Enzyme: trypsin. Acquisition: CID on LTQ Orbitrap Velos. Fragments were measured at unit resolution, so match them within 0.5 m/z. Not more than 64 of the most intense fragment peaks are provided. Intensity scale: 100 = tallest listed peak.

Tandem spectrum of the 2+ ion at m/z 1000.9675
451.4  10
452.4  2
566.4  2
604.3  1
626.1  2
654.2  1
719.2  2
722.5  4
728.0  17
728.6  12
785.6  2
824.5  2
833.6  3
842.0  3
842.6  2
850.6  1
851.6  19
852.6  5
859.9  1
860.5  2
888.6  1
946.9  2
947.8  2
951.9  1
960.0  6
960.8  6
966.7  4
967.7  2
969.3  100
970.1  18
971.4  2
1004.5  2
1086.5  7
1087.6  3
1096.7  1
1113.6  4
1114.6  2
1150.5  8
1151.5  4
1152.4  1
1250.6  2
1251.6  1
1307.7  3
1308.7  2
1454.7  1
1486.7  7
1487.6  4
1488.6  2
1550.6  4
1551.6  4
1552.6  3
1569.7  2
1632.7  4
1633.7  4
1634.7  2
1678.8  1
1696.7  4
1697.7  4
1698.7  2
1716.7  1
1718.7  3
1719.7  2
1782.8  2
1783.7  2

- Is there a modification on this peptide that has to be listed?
  Yes. Modification list: acetylation on the N-terminus, oxidation on M1 and an iTRAQ 8-plex tag on K13.

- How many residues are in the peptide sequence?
  Peptide length = 13 residues.

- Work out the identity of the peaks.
  * 451.4 = y1+ +K[+304.2054]
* 566.4 = y2+ +D
* 722.5 = y3+ +R
* 851.6 = y4+ +E
* 966.7 = y5+ +D
* 1113.6 = y6+ +F
* 626.1 = y7++ +H
* 1307.7 = y8+ +G
* 728.0 = y9++ +F
* 842.0 = y11++ +LD
* 1150.5 = b9+
* 1550.6 = b12+ +ERD
* 833.6 = y4-H2O+
* 452.4 = y1+ isotope
* 852.6 = y4+ isotope
* 967.7 = y5+ isotope
* 1114.6 = y6+ isotope
* 1151.5 = b9+ isotope
* 1308.7 = y8+ isotope

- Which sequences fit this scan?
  {"[+42.0106]-M[+15.9949]ELDFGHFDERDK[+304.2054]": "99%"}

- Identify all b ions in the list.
  b9 and b12.

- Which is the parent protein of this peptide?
  Neuronal migration protein doublecortin (Dcx, Q9ESI7, Rattus norvegicus), residues 1 to 13.

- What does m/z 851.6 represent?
  m/z 851.6 is identified as y4+, representing the last 4 residues (ERDK), charge 1+.